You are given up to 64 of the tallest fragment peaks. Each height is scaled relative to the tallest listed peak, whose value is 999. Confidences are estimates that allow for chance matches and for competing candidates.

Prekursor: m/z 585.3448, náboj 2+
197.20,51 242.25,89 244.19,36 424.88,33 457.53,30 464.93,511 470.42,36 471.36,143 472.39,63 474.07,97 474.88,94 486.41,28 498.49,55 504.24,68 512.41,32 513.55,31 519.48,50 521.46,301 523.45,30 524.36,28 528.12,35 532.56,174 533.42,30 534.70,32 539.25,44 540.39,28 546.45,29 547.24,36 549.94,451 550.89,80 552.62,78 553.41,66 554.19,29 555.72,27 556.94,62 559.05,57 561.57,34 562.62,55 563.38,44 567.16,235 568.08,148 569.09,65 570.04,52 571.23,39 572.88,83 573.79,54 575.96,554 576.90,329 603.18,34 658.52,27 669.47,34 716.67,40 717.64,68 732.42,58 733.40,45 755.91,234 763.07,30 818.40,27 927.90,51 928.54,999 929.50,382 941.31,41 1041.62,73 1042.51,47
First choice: KIPVEINTQK
Est. probability: 0.55
Also possible: other (prob. 0.45)
Precursor neutral mass: 1168.675 Da
Ion assignments: 242.25 -> b2, 464.93 -> y8++, 521.46 -> y9++, 567.16 -> b5, 575.96 -> p-H2O++, 732.42 -> y6, 928.54 -> y8, 929.50 -> y8 13C, 1041.62 -> y9, 1042.51 -> y9 13C

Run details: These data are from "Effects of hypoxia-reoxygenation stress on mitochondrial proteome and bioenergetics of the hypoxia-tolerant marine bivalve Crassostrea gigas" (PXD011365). The biological source of the sample is Magallana gigas. Sample details: material: gill mitochondria; extract: phosphoprotein-enriched mitochondrial proteins. The enzyme used for digestion was trypsin. Expect fragment mass errors of up to 0.5 m/z.